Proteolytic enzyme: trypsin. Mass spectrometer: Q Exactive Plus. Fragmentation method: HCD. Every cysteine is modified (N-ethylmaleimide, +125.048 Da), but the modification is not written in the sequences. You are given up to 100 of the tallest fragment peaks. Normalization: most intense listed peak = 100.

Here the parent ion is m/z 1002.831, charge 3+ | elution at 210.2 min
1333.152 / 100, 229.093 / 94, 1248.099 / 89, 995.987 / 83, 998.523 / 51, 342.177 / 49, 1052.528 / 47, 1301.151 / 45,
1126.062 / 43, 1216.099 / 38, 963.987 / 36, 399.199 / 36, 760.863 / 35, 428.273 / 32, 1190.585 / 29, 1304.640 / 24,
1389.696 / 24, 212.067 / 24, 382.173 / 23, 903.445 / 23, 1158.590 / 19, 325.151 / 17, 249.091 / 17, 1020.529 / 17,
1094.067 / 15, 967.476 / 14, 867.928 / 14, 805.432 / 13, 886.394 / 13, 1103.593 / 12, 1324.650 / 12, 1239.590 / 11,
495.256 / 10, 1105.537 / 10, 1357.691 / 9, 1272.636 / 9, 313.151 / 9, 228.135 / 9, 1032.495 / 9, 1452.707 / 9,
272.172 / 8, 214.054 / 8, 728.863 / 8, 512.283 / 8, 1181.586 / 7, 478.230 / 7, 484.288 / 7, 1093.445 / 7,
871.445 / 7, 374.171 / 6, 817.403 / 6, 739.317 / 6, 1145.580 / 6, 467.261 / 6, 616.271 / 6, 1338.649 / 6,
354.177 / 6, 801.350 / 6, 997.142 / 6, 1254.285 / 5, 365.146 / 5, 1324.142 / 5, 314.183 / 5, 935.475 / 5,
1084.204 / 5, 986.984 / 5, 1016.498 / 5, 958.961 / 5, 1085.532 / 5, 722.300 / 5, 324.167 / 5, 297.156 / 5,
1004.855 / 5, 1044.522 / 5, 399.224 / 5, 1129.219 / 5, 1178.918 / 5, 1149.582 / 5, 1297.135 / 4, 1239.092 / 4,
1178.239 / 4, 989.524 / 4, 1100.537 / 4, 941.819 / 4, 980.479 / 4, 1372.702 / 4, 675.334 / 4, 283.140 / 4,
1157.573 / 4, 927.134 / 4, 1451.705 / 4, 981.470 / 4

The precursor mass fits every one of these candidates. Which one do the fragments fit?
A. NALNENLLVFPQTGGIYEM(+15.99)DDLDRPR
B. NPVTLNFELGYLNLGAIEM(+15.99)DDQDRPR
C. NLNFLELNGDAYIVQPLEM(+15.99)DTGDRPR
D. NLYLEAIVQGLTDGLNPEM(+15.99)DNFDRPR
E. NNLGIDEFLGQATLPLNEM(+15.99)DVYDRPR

E
Series b and y, matched ions: 2 for A, 2 for B, 6 for C, 3 for D and 21 for E.

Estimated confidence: fairly confident
Fragment annotation: 212.067 (b2-NH3); 228.135 (int NL); 229.093 (b2); 272.172 (y2); 314.183 (a3); 324.167 (b3-H2O); 325.151 (b3-NH3); 342.177 (b3); 382.173 (b4-NH3); 399.199 (b4); 399.224 (int LGID); 428.273 (y3); 484.288 (a5); 495.256 (b5-NH3); 512.283 (b5); 728.863 (y12-CH4SO++); 760.863 (y12++); 805.432 (y6); 817.403 (y13++); 867.928 (y14++); 871.445 (y15-CH4SO++); 886.394 (b8-NH3); 903.445 (y15++); 935.475 (y16-CH4SO++); 958.961 (y16-NH3++); 963.987 (y17-CH4SO++); 967.476 (y16++); 986.984 (y17-H2O++); 995.987 (y17++); 997.142 (p-NH3+++); 1016.498 (b9); 1020.529 (y18-CH4SO++); 1052.528 (y18++); 1094.067 (y19-CH4SO++); 1126.062 (y19++); 1158.590 (y20-CH4SO++); 1181.586 (y20-H2O++); 1190.585 (y20++); 1216.099 (y21-CH4SO++); 1239.092 (y21-H2O++); 1239.590 (y21-NH3++); 1248.099 (y21++); 1272.636 (y22-CH4SO++); 1301.151 (y23-CH4SO++); 1304.640 (y22++); 1324.142 (y23-H2O++); 1324.650 (y23-NH3++); 1333.152 (y23++); 1357.691 (y24-CH4SO++); 1389.696 (y24++)